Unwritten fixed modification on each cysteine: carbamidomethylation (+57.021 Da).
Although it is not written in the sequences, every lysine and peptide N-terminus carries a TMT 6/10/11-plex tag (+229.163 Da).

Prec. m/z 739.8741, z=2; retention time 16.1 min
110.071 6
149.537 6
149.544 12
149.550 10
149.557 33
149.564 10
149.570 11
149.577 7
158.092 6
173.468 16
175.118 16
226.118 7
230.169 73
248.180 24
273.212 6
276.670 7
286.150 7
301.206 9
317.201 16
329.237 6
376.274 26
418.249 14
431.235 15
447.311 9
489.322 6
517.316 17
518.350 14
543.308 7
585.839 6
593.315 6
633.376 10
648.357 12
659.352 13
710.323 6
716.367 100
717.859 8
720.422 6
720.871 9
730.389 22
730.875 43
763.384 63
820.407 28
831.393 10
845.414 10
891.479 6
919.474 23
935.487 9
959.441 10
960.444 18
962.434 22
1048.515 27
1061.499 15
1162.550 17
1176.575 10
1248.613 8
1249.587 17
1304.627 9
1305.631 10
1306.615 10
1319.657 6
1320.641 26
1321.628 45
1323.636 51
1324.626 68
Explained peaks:
158.092 y1-NH3
175.118 y1
230.169 whole tag
286.150 y3-NH3
317.201 b1
418.249 b2
431.235 y4
489.322 a3
517.316 b3
648.357 b4
659.352 y6
716.367 y7
730.875 parent-H2O²⁺
763.384 b5
820.407 b6
831.393 y8
891.479 a7
919.474 b7
962.434 y9
1048.515 b8
1061.499 y10
1162.550 y11
1176.575 b9
1304.627 b11
1305.631 b11+i
Call: STVMDGVEQAGR
How sure: 99%
Intensity explained: 50% | Backbone bonds with an ion: 10 of 11 | From protein: Senescence domain-containing protein (CTHT_0037910, G0S883) | Observed mass: 1477.734 Da | Peptide ends: one end was not made by the enzyme | Stretches of unproven order: A10-G11

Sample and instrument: The origin of the sample is Thermochaetoides thermophila. Sample details: strain: CGMCC 3.17990; material: mycelium; medium: CCM medium; time: 3 days growth; temperature: 30, 50 and 55 °C mixed in one TMT set; fraction: 9. The digesting enzyme was trypsin. Recorded with HCD fragmentation (instrument: Q Exactive Plus).